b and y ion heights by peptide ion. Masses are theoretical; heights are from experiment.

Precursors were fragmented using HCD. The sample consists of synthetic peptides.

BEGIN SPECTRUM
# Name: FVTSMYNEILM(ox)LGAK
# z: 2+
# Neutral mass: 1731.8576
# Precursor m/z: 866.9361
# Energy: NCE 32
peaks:
147.113 → 17 <y1+>
218.150 → 6 <y2+>
247.144 → 100 <b2+>
275.171 → 32 <y3+>
348.192 → 23 <b3+>
388.255 → 35 <y4+>
435.224 → 7 <b4+>
535.291 → 47 <y5+>
566.264 → 5 <b5+>
648.375 → 48 <y6+>
761.459 → 31 <y7+>
890.502 → 31 <y8+>
1004.544 → 73 <y9+>
1167.608 → 83 <y10+>
1298.648 → 32 <y11+>
1385.680 → 35 <y12+>
1486.728 → 41 <y13+>
END SPECTRUM

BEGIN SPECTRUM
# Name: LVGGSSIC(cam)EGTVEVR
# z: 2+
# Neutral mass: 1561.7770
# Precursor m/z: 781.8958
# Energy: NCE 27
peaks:
175.119 → 9 <y1+>
213.160 → 24 <b2+>
270.181 → 5 <b3+>
274.187 → 13 <y2+>
327.203 → 3 <b4+>
403.230 → 14 <y3+>
414.235 → 4 <b5+>
475.224 → 5 <y8++>
501.267 → 5 <b6+>
502.298 → 6 <y4+>
531.766 → 3 <y9++>
575.282 → 2 <y10++>
603.346 → 6 <y5+>
614.351 → 4 <b7+>
618.798 → 2 <y11++>
647.309 → 3 <y12++>
660.367 → 31 <y6+>
675.820 → 26 <y13++>
725.354 → 16 <y14++>
774.381 → 2 <b8+>
789.410 → 25 <y7+>
903.424 → 2 <b9+>
949.441 → 100 <y8+>
1061.493 → 1 <b11+>
1062.525 → 27 <y9+>
1149.557 → 32 <y10+>
1160.562 → 1 <b12+>
1236.589 → 14 <y11+>
1289.604 → 2 <b13+>
1293.610 → 9 <y12+>
1350.632 → 77 <y13+>
1449.700 → 1 <y14+>
END SPECTRUM

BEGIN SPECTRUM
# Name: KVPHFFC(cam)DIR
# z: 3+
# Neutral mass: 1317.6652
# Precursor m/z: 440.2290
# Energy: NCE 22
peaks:
175.119 → 3 <y1+>
228.171 → 7 <b2+>
231.645 → 7 <b4++>
282.134 → 1 <y4++>
288.203 → 91 <y2+>
305.179 → 8 <b5++>
355.668 → 4 <y5++>
378.713 → 5 <b6++>
403.230 → 4 <y3+>
429.202 → 18 <y6++>
458.729 → 2 <b7++>
462.282 → 19 <b4+>
497.732 → 17 <y7++>
516.242 → 54 <b8++>
546.258 → 100 <y8++>
563.261 → 26 <y4+>
572.784 → 1 <b9++>
595.792 → 24 <y9++>
609.351 → 3 <b5+>
710.329 → 24 <y5+>
756.419 → 1 <b6+>
857.397 → 14 <y6+>
994.456 → 2 <y7+>
END SPECTRUM

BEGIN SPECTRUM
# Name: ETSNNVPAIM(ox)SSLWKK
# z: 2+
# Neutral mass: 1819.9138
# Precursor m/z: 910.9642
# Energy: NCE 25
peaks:
147.113 → 3 <y1+>
461.287 → 4 <y3+>
546.215 → 9 <b5+>
574.371 → 3 <y4+>
645.284 → 24 <b6+>
752.403 → 4 <y13++>
795.919 → 8 <y14++>
895.471 → 6 <y7+>
1073.493 → 14 <b10+>
1176.645 → 100 <y10+>
1275.713 → 8 <y11+>
1389.756 → 4 <y12+>
END SPECTRUM

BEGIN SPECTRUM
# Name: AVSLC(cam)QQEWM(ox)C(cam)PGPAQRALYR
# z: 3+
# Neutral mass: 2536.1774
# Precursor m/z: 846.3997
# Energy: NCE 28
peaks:
171.113 → 100 <b2+>
175.119 → 18 <y1+>
258.145 → 95 <b3+>
371.229 → 15 <b4+>
403.735 → 6 <y6++>
487.780 → 10 <y8++>
516.291 → 11 <y9++>
531.260 → 8 <b5+>
564.817 → 69 <y10++>
644.833 → 38 <y11++>
718.350 → 47 <y12++>
811.390 → 89 <y13++>
875.911 → 74 <y14++>
939.941 → 80 <y15++>
1003.970 → 65 <y16++>
1043.966 → 7 <b18++>
1083.985 → 90 <y17++>
1140.527 → 25 <y18++>
END SPECTRUM

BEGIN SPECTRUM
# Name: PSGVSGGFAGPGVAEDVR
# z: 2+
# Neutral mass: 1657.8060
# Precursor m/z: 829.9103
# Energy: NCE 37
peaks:
175.119 → 19 <y1+>
185.092 → 17 <b2+>
242.114 → 45 <b3+>
274.187 → 100 <y2+>
341.182 → 13 <b4+>
389.214 → 9 <y3+>
428.214 → 4 <b5+>
485.235 → 1 <b6+>
518.257 → 3 <y4+>
542.257 → 1 <b7+>
589.294 → 9 <y5+>
688.362 → 3 <y6+>
689.325 → 2 <b8+>
745.384 → 4 <y7+>
842.437 → 23 <y8+>
899.458 → 37 <y9+>
970.495 → 28 <y10+>
1117.564 → 10 <y11+>
1174.585 → 10 <y12+>
1231.607 → 21 <y13+>
1318.639 → 40 <y14+>
1417.707 → 3 <y15+>
1474.729 → 6 <y16+>
1561.760 → 7 <y17+>
END SPECTRUM

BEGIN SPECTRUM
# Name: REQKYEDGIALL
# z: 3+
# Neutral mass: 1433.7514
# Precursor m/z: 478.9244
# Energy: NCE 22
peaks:
132.102 → 56 <y1+>
245.186 → 12 <y2+>
414.210 → 4 <b3+>
475.222 → 2 <b7++>
503.733 → 2 <b8++>
560.275 → 14 <b9++>
595.794 → 100 <b10++>
652.336 → 67 <b11++>
834.410 → 3 <b6+>
949.437 → 3 <b7+>
1190.580 → 4 <b10+>
END SPECTRUM

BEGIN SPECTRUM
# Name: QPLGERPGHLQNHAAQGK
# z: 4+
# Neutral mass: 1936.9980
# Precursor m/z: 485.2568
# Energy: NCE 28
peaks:
147.113 → 41 <y1+>
204.134 → 12 <y2+>
226.119 → 15 <b2+>
341.188 → 10 <b6++>
403.230 → 17 <y4+>
471.920 → 14 <y13+++>
474.267 → 31 <y5+>
483.759 → 14 <y9++>
533.941 → 100 <y15+++>
571.636 → 46 <y16+++>
597.971 → 11 <b17+++>
607.325 → 12 <b11++>
611.326 → 11 <y6+>
629.326 → 16 <y12++>
725.369 → 14 <y7+>
END SPECTRUM

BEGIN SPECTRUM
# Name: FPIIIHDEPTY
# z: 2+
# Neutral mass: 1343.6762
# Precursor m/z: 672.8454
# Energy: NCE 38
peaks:
182.081 → 80 <y1+>
245.128 → 100 <b2+>
283.129 → 78 <y2+>
358.213 → 55 <b3+>
361.223 → 5 <b6++>
380.182 → 89 <y3+>
418.737 → 13 <b7++>
471.297 → 42 <b4+>
483.258 → 13 <b8++>
509.224 → 3 <y4+>
531.785 → 7 <b9++>
584.381 → 14 <b5+>
599.311 → 1 <y10++>
624.251 → 1 <y5+>
761.310 → 27 <y6+>
836.466 → 16 <b7+>
874.394 → 10 <y7+>
965.509 → 18 <b8+>
987.478 → 11 <y8+>
1100.562 → 10 <y9+>
1163.609 → 1 <b10+>
1197.615 → 4 <y10+>
END SPECTRUM

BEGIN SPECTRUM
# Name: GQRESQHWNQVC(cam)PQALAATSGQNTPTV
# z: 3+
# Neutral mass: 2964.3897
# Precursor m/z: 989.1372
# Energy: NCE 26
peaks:
110.071 → 6 <imm H>
219.134 → 10 <y2+>
316.187 → 100 <y3+>
417.234 → 12 <y4+>
505.234 → 7 <b8++>
562.255 → 8 <b9++>
626.284 → 17 <b10++>
675.819 → 27 <b11++>
686.322 → 10 <b6+>
755.834 → 35 <b12++>
868.390 → 20 <b14++>
903.908 → 29 <b15++>
960.450 → 32 <b16++>
975.474 → 8 <y10+>
995.969 → 25 <b17++>
1009.460 → 9 <b8+>
1031.487 → 21 <b18++>
1082.011 → 6 <b19++>
1154.038 → 6 <b21++>
1218.067 → 23 <b22++>
1251.561 → 10 <b10+>
1275.089 → 19 <b23++>
1325.612 → 49 <b24++>
1350.630 → 14 <b11+>
END SPECTRUM